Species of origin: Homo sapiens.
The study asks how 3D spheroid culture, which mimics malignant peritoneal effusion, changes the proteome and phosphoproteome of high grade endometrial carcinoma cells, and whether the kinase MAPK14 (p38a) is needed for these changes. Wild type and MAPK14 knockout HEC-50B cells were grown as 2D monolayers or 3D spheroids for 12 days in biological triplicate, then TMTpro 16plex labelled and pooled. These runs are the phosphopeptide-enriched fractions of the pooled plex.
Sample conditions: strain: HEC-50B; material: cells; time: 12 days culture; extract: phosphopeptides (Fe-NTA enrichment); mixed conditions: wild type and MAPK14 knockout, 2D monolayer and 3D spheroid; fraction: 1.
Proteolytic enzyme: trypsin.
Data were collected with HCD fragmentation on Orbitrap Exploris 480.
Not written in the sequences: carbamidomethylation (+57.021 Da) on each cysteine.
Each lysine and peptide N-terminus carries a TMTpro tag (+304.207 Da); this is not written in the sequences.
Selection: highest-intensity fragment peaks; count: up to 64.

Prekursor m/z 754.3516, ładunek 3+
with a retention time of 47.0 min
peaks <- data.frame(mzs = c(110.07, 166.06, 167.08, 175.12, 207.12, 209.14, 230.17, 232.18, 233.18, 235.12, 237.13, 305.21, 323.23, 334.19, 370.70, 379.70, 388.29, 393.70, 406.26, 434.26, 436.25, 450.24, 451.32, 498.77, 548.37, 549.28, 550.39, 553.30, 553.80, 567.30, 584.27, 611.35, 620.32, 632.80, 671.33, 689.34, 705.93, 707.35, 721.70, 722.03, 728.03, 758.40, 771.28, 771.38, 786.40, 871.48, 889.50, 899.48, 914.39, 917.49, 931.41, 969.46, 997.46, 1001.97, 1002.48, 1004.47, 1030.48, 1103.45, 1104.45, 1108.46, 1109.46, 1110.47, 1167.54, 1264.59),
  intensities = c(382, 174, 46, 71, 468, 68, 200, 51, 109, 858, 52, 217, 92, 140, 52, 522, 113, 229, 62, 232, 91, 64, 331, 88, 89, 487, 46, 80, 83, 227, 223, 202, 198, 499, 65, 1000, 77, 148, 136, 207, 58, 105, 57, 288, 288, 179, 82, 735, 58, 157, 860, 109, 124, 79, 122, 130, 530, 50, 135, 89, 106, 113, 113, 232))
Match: EDAS[Phospho]PLPHVCCCK
Conf.: 99%
Modifications: phosphorylation on S4
Molecular formula: C79[13C]14H152N21[15N]4O31PS3
Calculated monoisotopic mass: 2260.0337 Da
Matched intensity: 70%
Backbone bonds with an ion: 11 of 12
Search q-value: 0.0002
From protein: tRNA-splicing endonuclease subunit Sen2 (TSEN2, Q8NCE0)
Residues: 212-224
Order taken from the database: S4-P5
Peaks accounted for:
451.32 y1 +K
611.35 y2 +C
771.38 y3 +C
931.41 y4 +C
1030.48 y5 +V
1167.54 y6 +H
584.27 y6++
1264.59 y7 +P
632.80 y7++
689.34 y8++ +L
914.39 y12++
434.26 b1 +E
549.28 b2 +D
620.32 b3 +A
997.46 b6 +S[Phospho]PL
786.40 b5-H3PO4
899.48 b6-H3PO4
567.30 b8-H3PO4++
406.26 a1
969.46 a6
721.70 precursor-H3PO4+++
207.12 int(PH-CO)
209.14 int(HV-CO)
235.12 int(PH)
237.13 int(HV)
334.19 int(PHV)
110.07 immonium H
305.21 whole tag
722.03 precursor-H3PO4+++ iso1